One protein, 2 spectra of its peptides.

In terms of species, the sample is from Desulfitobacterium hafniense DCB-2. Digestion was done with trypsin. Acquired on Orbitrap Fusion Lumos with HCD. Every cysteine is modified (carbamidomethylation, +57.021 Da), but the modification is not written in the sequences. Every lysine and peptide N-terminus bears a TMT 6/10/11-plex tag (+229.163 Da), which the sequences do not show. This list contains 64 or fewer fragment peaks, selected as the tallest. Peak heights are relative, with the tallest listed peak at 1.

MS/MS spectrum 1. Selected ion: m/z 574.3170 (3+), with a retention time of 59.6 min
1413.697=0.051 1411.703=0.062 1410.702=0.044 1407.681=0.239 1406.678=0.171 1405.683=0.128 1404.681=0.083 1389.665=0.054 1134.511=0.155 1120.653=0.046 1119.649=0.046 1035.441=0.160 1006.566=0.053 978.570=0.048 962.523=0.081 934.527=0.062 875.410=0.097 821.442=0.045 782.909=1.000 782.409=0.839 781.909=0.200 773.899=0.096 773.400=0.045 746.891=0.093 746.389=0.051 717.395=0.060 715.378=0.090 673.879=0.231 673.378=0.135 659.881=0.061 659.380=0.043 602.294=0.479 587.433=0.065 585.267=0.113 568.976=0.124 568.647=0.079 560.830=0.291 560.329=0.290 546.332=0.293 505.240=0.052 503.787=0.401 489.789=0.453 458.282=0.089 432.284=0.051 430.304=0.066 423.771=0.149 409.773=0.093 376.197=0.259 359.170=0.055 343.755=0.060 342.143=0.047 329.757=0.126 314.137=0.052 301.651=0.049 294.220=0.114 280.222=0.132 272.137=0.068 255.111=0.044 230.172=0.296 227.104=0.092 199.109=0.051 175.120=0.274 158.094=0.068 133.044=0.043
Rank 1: KVCCLPESNR (99%)
Fragment assignments:
  175.120 y1
  376.197 y3
  505.240 y4
  602.294 y5
  301.651 y5++
  715.378 y6
  875.410 y7
  1035.441 y8
  1134.511 y9
  587.433 b1
  294.220 b1++
  343.755 b2++
  423.771 b3++
  1006.566 b4
  503.787 b4++
  1119.649 b5
  560.329 b5++
  673.378 b7++
  158.094 y1-NH3
  272.137 y2-NH3
  359.170 y3-NH3
  585.267 y5-NH3
  978.570 a4
  568.647 precursor-NH3+++
  314.137 int(PES)
  133.044 C(cam) immonium
  230.172 tag ion
  560.830 b5++ isotope
  568.976 precursor-NH3+++ isotope
  1120.653 b5 isotope

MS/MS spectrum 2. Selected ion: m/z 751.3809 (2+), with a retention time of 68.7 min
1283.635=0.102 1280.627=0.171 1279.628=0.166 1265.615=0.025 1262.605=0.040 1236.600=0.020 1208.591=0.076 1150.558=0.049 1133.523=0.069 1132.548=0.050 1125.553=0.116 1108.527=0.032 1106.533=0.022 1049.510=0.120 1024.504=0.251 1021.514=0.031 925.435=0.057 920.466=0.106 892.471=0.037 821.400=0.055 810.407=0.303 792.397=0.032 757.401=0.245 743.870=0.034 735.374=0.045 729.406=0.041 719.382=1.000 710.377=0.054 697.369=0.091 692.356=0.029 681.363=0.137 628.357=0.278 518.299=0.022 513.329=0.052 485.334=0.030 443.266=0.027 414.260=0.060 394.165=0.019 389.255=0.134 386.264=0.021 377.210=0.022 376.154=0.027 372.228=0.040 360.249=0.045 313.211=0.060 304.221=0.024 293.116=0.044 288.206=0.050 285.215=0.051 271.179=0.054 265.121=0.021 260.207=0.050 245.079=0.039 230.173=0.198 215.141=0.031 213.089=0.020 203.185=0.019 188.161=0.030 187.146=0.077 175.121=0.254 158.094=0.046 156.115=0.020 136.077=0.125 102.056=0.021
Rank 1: M[Oxidation]TVDEYETIR (99%)
Fragment assignments:
  175.121 y1
  288.206 y2
  389.255 y3
  518.299 y4
  681.363 y5
  810.407 y6
  925.435 y7
  1024.504 y8
  1125.553 y9
  377.210 b1
  692.356 b4
  821.400 b5
  158.094 y1-NH3
  271.179 y2-NH3
  372.228 y3-NH3
  792.397 y6-H2O
  1108.527 y9-NH3
  414.260 b2-CH4SO
  513.329 b3-CH4SO
  628.357 b4-CH4SO
  757.401 b5-CH4SO
  920.466 b6-CH4SO
  1049.510 b7-CH4SO
  1150.558 b8-CH4SO
  719.382 precursor-CH4SO++
  376.154 int(YET-H2O)
  394.165 int(YET)
  102.056 E immonium
  136.077 Y immonium
  230.173 tag ion

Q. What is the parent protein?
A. UPF0251 protein Dhaf_1981 (Dhaf_1981, B8FRA6).

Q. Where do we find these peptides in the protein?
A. KVCCLPESNR (9-18), MTVDEYETIR (34-43).

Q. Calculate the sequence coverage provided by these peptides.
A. 16% of the sequence (20 out of 125 residues).